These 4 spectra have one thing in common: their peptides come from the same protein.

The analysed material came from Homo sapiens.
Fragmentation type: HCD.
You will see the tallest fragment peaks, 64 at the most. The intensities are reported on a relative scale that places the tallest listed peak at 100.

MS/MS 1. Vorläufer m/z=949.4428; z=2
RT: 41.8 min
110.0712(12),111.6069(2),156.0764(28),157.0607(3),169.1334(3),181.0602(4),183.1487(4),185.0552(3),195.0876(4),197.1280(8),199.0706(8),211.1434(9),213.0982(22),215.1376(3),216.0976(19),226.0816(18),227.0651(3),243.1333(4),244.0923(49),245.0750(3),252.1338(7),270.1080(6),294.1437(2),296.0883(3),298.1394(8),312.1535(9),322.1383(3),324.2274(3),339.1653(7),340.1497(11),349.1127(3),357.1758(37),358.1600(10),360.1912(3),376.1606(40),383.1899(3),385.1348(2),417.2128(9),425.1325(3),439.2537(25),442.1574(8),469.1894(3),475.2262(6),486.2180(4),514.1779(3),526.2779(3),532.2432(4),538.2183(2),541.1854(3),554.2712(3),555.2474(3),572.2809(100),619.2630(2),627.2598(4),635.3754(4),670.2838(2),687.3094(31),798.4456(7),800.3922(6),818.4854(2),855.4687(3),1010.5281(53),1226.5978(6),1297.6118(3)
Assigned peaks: y1 (156.0764); y2 (213.0982); y3 (376.1606); y4 (475.2262); y5 (572.2809); y6 (687.3094); y7 (800.3922); y9 (1010.5281); y11 (1226.5978); b2 (244.0923); b3 (357.1758); b4 (486.2180); y2-H2O (195.0876); b2-H2O (226.0816); b2-NH3 (227.0651); b3-H2O (339.1653); b3-NH3 (340.1497); b4-NH3 (469.1894); a2 (216.0976); int(PV-CO) (169.1334); int(PL-CO) (183.1487); int(PV) (197.1280); int(PL) (211.1434); int(EI-CO) (215.1376); int(EI) (243.1333); int(ED) (245.0750); int(DPV) (312.1535); int(PLI) (324.2274); int(IED) (358.1600); int(PVY) (360.1912); int(PVYG) (417.2128); int(PLID) (439.2537); int(PLIDPV) (635.3754); imm H (110.0712)
ID: NEIEDASEPLIDPVYGH
Conf.: near certain

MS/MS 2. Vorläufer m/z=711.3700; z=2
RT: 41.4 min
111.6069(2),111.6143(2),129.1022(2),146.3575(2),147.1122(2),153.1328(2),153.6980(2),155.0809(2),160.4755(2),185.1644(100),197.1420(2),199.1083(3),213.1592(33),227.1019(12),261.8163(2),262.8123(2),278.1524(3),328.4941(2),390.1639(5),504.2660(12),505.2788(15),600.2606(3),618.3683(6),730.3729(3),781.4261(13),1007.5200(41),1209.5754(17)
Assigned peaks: y1 (147.1122); y2 (278.1524); y4 (505.2788); y5 (618.3683); y6 (781.4261); y8 (1007.5200); y8^2 (504.2660); y10 (1209.5754); b2 (213.1592); y1-H2O (129.1022); a2 (185.1644); int(PE-CO) (199.1083); int(PE) (227.1019); int(PEY) (390.1639); int(PEYINL) (730.3729)
ID: LVSDPEYINLMK
Conf.: near certain

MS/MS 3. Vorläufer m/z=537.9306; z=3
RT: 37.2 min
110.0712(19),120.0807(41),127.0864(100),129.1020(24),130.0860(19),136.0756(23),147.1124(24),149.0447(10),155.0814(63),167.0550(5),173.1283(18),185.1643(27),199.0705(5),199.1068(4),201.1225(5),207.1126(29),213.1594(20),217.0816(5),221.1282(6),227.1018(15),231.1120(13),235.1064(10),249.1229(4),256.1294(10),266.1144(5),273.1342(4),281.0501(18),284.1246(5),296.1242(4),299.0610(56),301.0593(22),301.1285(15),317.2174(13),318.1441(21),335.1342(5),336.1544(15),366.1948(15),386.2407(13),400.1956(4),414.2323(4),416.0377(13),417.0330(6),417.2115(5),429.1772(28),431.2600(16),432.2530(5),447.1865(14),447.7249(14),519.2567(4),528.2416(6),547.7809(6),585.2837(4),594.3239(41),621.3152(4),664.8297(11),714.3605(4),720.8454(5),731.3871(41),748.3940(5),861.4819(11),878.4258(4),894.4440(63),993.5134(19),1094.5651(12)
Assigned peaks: y1 (147.1124); y3 (317.2174); y4 (431.2600); y5 (594.3239); y6 (731.3871); y6^2 (366.1948); y7 (894.4440); y7^2 (447.7249); y8 (993.5134); y9 (1094.5651); y9^2 (547.7809); y10^2 (621.3152); y11^2 (664.8297); b2 (155.0814); b3 (284.1246); y1-H2O (129.1020); y1-NH3 (130.0860); y4-NH3 (414.2323); y6-NH3 (714.3605); y12-NH3^2 (720.8454); b3-H2O (266.1144); a2 (127.0864); a3 (256.1294); int(TV-CO) (173.1283); int(ES-H2O) (199.0705); int(PE-CO) (199.1068); int(TV) (201.1225); int(SF-CO) (207.1126); int(ES) (217.0816); int(FT-CO) (221.1282); int(PE) (227.1018); int(FT-H2O) (231.1120); int(SF) (235.1064); int(FT) (249.1229); int(YH-CO) (273.1342); int(YH) (301.1285); int(SFT-H2O) (318.1441); int(YNG) (335.1342); int(SFT) (336.1544); int(VYH) (400.1956); imm H (110.0712); imm F (120.0807); imm Y (136.0756)
ID: GPESFTVYHYNGLK
Conf.: near certain

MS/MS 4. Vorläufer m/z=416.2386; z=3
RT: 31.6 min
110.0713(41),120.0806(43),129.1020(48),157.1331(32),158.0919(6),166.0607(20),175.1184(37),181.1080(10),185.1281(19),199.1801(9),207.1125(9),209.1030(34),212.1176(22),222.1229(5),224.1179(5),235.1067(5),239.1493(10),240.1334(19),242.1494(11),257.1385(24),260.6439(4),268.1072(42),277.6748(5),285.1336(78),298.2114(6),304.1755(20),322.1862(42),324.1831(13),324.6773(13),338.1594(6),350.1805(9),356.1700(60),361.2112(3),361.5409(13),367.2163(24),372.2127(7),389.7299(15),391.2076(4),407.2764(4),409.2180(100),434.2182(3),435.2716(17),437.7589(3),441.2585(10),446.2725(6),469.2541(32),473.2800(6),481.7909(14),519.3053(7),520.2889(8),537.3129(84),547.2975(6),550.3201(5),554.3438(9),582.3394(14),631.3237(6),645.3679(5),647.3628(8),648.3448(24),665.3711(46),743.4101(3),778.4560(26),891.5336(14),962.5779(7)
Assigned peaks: y3 (409.2180); y4 (537.3129); y5 (665.3711); y6 (778.4560); y6^2 (389.7299); y7 (891.5336); y7^2 (446.2725); y8 (962.5779); y8^2 (481.7909); y9^2 (550.3201); y9^3 (367.2163); b2 (285.1336); b3 (356.1700); b4 (469.2541); b5 (582.3394); y2-H2O (235.1067); y3-H2O (391.2076); y4-H2O (519.3053); y4-NH3 (520.2889); y4-NH3^2 (260.6439); y5-H2O (647.3628); y5-NH3 (648.3448); y5-H2O^2 (324.1831); y5-NH3^2 (324.6773); y7-NH3^2 (437.7589); y8-NH3^2 (473.2800); b3-H2O (338.1594); a2 (257.1385); a4 (441.2585); a5 (554.3438); int(AL-CO) (157.1331); int(HA-CO) (181.1080); int(AL) (185.1281); int(HA) (209.1030); int(IQ) (242.1494); int(ALI) (298.2114); int(HAL) (322.1862); int(HALI) (435.2716); imm H (110.0713); imm F (120.0806)
ID: FHALIQKRSF
Conf.: near certain

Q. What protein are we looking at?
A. Ubiquitin carboxyl-terminal hydrolase MINDY-3 (MINDY3, Q9H8M7).

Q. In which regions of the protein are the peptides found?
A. FHALIQKRSF (149-158), NEIEDASEPLIDPVYGH (199-215), LVSDPEYINLMK (337-348), GPESFTVYHYNGLK (376-389).

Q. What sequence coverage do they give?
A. Sequence coverage is 12% (53 of 445 residues).